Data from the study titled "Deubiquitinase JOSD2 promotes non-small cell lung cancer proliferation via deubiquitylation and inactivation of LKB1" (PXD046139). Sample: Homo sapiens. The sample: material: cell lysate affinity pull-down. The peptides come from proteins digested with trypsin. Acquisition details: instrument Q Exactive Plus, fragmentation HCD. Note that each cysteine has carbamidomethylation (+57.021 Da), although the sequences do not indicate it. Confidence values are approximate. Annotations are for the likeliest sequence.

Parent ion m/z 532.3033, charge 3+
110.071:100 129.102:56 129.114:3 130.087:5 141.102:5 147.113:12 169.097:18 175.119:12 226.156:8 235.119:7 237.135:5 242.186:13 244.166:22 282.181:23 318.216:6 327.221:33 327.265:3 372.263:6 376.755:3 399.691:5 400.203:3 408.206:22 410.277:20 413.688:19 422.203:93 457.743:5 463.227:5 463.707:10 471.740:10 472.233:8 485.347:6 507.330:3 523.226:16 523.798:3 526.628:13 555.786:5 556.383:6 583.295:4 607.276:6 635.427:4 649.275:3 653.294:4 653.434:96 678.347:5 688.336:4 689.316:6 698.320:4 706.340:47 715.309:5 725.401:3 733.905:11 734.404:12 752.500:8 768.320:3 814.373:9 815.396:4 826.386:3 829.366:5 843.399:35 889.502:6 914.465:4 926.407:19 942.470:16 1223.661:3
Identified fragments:
- y1, 147.113
- y2, 244.166
- y3, 372.263
- y4, 485.347
- y5, 556.383
- y6, 653.434
- y6^2+, 327.221
- y7, 752.500
- y7^2+, 376.755
- y13^2+, 733.905
- b5, 607.276
- b6, 706.340
- b7, 843.399
- b7^2+, 422.203
- b8, 942.470
- b8^2+, 471.740
- b10^2+, 555.786
- b11, 1223.661
- y1-H2O, 129.102
- y1-NH3, 130.087
- y2-H2O, 226.156
- y13-NH3^2+, 725.401
- b2-NH3, 169.097
- b6-H2O, 688.336
- b6-NH3, 689.316
- b7-NH3, 826.386
- b7-NH3^2+, 413.688
- b8-NH3^2+, 463.227
- a6, 678.347
- parent-NH3^3+, 526.628
- internal VH, 237.135
- internal LK, 242.186
- internal PAL, 282.181
- internal PALK, 410.277
- internal PALKP, 507.330
- imm. H, 110.071
- y13^2+ isotope, 734.404
Sequence: KGYEEVHVPALKPK, 99%
PTMs: none; Molecular formula: C74H119N19O20; Theoretical neutral mass: 1593.8879 Da; Protein: U5 small nuclear ribonucleoprotein 200 kDa helicase (SNRNP200, O75643); Location: 440-453; Observed mass: 1593.888 Da; Residues the ladder does not order: G2-E5